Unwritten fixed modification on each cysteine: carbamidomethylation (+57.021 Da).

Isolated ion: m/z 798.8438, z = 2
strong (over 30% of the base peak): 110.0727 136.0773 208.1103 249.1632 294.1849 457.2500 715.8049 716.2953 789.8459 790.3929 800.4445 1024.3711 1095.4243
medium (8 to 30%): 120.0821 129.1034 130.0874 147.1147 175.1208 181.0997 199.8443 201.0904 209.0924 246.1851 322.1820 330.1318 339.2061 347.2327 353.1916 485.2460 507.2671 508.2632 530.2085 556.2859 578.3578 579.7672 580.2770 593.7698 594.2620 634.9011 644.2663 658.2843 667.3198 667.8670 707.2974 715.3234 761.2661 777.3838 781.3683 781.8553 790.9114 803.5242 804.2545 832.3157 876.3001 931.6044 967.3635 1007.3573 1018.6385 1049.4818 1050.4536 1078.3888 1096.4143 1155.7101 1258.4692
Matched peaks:
| m/z | ion |
|---|---|
| 530.21 | y4 |
| 1024.37 | y8 |
| 1258.47 | y10 |
| 339.21 | b3 |
| 1078.39 | y9-NH3 |
| 208.11 | b2-H2O |
| 209.09 | b2-NH3 |
| 322.18 | b3-NH3 |
| 485.25 | b4-NH3 |
| 556.29 | b5-NH3 |
| 1050.45 | b9-NH3 |
| 593.77 | b10-H2O^2+ |
| 594.26 | b10-NH3^2+ |
| 658.28 | b11-H2O^2+ |
| 715.80 | b12-NH3^2+ |
| 110.07 | H immonium |
| 136.08 | Y immonium |
Hits: {"QPLYAGYCNHENM": "tentative"}
Measured neutral mass: 1595.673 Da

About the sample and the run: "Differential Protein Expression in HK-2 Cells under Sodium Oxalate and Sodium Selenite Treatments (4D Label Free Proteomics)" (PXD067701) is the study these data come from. Sample: Homo sapiens. The sample: strain: HK-2; material: cells. The protein sample was treated with trypsin for digestion. MS/MS on Q Exactive, fragmentation by HCD.